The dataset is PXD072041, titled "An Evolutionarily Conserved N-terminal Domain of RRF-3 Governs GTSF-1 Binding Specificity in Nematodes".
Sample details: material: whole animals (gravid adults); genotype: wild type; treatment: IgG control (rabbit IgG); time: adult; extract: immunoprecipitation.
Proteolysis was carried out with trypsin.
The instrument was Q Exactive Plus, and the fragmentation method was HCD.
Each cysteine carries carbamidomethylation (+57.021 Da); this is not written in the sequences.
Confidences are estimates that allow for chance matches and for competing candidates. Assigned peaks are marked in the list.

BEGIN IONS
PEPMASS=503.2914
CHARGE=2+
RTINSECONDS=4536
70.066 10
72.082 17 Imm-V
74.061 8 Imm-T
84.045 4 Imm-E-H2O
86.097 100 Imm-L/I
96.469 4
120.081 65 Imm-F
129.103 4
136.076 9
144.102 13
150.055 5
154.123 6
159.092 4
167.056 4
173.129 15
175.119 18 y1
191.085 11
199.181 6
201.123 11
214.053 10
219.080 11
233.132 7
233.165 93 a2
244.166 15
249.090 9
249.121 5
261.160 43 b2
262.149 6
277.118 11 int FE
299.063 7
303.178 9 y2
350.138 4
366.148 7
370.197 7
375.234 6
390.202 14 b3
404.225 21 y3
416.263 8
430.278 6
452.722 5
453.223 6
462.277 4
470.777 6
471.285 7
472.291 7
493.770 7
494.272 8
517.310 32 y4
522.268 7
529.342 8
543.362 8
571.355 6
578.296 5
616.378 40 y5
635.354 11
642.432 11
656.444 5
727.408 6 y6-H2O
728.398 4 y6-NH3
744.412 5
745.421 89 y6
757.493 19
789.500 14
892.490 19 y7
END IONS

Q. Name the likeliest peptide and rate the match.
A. LFEVLTQR (confidence 0.99)

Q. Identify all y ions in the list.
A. y1, y2, y3, y4, y5, y6 and y7.

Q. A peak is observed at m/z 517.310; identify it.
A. m/z 517.310 = y4; the last 4 residues (LTQR), charge 1+.

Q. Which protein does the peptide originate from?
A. Aha1_N domain-containing protein (WBGene00098998, A0A2A6BZG9, Pristionchus pacificus), residues 233 to 240.